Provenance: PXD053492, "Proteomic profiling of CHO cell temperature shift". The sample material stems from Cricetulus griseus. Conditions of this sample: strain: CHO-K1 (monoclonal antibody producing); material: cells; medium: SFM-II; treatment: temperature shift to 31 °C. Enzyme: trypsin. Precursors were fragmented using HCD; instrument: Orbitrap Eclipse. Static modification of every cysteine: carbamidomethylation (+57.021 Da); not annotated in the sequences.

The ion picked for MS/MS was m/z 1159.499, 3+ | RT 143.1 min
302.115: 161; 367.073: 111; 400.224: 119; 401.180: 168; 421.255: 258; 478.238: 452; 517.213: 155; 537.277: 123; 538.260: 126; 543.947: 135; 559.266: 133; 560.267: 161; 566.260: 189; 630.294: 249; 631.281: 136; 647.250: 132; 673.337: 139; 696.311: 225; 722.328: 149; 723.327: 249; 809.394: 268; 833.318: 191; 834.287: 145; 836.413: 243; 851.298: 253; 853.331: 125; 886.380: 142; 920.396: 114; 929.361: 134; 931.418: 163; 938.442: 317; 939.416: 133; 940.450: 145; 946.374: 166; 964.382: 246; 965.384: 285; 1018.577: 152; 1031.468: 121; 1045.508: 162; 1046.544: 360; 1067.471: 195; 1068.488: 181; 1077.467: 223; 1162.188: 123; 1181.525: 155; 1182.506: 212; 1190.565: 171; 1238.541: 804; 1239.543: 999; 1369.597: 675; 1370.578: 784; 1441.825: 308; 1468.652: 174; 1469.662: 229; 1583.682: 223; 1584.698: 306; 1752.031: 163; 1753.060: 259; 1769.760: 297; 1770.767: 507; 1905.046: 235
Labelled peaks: y(3) 421.255 | y(5) 696.311 | y(6) 809.394 | y(7) 938.442 | y(8) 1067.471 | y(9) 1181.525 | y(10) 1238.541 | y(11) 1369.597 | y(12) 1468.652 | y(13) 1583.682 | y(14) 1769.760 | b(7) 851.298 | b(8) 964.382 | b(9) 1077.467 | b(10) 1190.565 | b(7)-NH3 834.287 | b(8)-H2O 946.374 | int WDV 401.180 | b(8) 13C 965.384 | y(10) 13C 1239.543 | y(12) 13C 1469.662 | y(13) 13C 1584.698 | y(14) 13C 1770.767
Candidates: {"SEEDDQFIILACDGIWDVMGNEELCDFVR with an M+1 precursor": "65%"}